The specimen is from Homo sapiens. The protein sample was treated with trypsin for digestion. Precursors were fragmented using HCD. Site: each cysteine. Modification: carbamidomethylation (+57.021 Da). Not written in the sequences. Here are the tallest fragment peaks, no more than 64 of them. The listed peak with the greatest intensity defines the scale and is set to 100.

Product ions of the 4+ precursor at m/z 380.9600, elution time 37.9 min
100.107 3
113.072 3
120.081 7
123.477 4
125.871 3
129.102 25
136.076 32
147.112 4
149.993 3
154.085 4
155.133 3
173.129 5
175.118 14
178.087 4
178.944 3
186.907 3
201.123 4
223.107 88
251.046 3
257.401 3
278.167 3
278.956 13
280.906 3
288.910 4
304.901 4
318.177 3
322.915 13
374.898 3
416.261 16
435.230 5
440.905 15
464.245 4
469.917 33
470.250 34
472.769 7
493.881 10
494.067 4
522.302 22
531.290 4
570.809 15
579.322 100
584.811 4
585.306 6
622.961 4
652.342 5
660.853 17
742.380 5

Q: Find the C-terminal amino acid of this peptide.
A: Arginine, symbol R.

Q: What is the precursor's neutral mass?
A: The value is 1519.811 Da, the product of (m/z − 1.00728) and 4.

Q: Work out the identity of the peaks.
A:
  136.08 imm. Y
  173.13 a2
  175.12 y1
  201.12 b2
  416.26 y3
  440.91 y10+++
  469.92 y11+++
  470.25 y11+++ M+1
  472.77 y7++
  522.30 y8++
  531.29 y4
  570.81 y9-NH3++
  579.32 y9++
  652.34 y10-NH3++
  660.85 y10++

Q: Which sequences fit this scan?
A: {"LSYNVREKDIQR": 0.99}